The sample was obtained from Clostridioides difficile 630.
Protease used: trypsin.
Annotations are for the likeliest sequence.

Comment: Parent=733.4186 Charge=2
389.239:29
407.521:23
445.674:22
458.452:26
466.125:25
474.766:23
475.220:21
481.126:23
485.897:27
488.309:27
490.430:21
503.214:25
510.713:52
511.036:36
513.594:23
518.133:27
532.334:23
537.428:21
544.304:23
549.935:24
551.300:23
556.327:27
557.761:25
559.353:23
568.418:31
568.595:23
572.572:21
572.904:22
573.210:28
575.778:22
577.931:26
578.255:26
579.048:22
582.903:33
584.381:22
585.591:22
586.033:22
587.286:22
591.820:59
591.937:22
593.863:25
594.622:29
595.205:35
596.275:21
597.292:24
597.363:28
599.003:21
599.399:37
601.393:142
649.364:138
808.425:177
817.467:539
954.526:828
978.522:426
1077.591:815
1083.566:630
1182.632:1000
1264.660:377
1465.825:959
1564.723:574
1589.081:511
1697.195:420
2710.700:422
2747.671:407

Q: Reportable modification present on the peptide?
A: No.

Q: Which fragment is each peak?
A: 389.239 -> y3 +IEK; 488.309 -> y4 +V; 601.393 -> y5 +L; 817.467 -> y7 +SE; 954.526 -> y8 +H; 1083.566 -> y9 +E; 1182.632 -> y10 +V; 591.820 -> y10^2+; 649.364 -> b6; 978.522 -> b9 +SEL; 1077.591 -> b10 +V; 1465.825 -> p

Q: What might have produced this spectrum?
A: ALVVEHSELVIEK (firm, 99%)

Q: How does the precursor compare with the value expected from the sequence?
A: We calculate m/z 733.4167, so the error is +2.6 ppm.